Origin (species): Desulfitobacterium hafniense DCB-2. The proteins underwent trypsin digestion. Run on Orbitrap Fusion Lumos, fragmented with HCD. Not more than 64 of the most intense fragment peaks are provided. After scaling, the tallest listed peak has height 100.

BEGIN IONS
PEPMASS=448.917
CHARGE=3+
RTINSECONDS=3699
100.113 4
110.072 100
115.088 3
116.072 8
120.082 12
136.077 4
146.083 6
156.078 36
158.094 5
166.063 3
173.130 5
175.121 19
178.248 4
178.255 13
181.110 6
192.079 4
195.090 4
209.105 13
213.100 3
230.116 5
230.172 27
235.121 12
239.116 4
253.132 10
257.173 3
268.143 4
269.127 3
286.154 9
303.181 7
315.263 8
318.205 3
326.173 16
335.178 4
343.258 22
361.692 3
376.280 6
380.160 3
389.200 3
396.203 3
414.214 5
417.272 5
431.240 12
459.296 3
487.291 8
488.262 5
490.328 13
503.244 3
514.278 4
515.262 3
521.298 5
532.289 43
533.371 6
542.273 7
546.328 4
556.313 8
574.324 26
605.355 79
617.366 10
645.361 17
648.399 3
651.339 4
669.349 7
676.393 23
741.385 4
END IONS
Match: (tmt)-LFDAHTQQR
Estimated probability: 0.99
Modifications: a TMT 6/10/11-plex tag on the N-terminus | Elemental formula: C56[13C]4H94N17[15N]O17 | Calculated monoisotopic mass: 1343.7149 Da | Bonds covered: 8 of 8 | Protein match: ABC transporter related (Dhaf_2630, B8FVE7) | Residues: 352-360 | Taxon: Desulfitobacterium hafniense | Peptide ends: one end was not made by the enzyme
Matched peaks: 110.07 imm H | 605.36 b3+ | 532.29 y4+ | 230.17 tag ion | 676.39 b4+ | 343.26 b1+ | 175.12 y1+ | 326.17 y5-H2O++ | 490.33 b2+ | 209.11 int AH | 431.24 y3+ | 120.08 imm F | 286.15 y2-NH3+ | 315.26 a1+ | 669.35 y5+ | 303.18 y2+ | 181.11 int AH-CO | 158.09 y1-NH3+ | 230.12 int TQ | 414.21 y3-NH3+ | 335.18 y5++ | 514.28 y4-H2O+ | 651.34 y5-H2O+ | 239.12 int HT | 361.69 y6-H2O++ | 515.26 y4-NH3+ | 648.40 a4+